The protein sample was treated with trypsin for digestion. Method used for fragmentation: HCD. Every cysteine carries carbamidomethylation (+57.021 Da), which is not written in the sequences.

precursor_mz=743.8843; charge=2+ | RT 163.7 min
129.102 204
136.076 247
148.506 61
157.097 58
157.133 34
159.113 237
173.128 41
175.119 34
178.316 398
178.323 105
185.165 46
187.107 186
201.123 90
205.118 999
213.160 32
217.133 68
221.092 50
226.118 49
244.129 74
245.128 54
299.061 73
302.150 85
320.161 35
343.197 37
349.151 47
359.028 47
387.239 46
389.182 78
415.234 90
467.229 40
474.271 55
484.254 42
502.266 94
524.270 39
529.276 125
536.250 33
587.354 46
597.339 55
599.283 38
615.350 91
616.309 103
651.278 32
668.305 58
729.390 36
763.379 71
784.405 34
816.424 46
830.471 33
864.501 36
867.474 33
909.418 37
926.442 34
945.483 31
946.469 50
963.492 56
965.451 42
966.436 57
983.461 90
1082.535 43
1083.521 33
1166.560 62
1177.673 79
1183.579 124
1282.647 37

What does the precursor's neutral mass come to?
It comes to 1485.754 Da, via (m/z − 1.00728) × 2.

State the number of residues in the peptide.
14 residues long.

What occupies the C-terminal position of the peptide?
Valine (V)

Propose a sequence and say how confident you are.
ISPFGLNSFYGVSV (prob. 0.99)

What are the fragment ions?
205.12 y2 | 136.08 imm Y | 129.10 internal GV-CO | 187.11 y2-H2O | 529.28 internal PFGLN | 1183.58 b11 | 616.31 internal PFGLNS | 502.27 b5 | 615.35 b6 | 201.12 b2 | 415.23 internal PFGL | 302.15 internal PFG | 389.18 internal SPFG | 244.13 internal GVS | 217.13 internal PF-CO | 1166.56 b11-NH3 | 157.10 internal GV | 963.49 b9 | 597.34 b6-H2O | 474.27 a5 | 245.13 internal PF | 221.09 internal YG | 946.47 b9-NH3 | 226.12 internal GVS-H2O | 349.15 internal NSF | 587.35 a6 | 816.42 b8 | 484.25 b5-H2O | 173.13 a2 | 467.23 internal FYGV | 524.27 y5 | 343.20 y4-H2O | 1282.65 b12 | 729.39 b7 | 320.16 internal YGV | 945.48 b9-H2O

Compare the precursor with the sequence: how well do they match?
Since the calculated m/z is 743.8825, the error works out to +2.5 ppm.

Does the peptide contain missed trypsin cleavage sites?
Zero missed sites.

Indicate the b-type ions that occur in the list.
b2, b5, b6, b7, b8, b9, b11 and b12.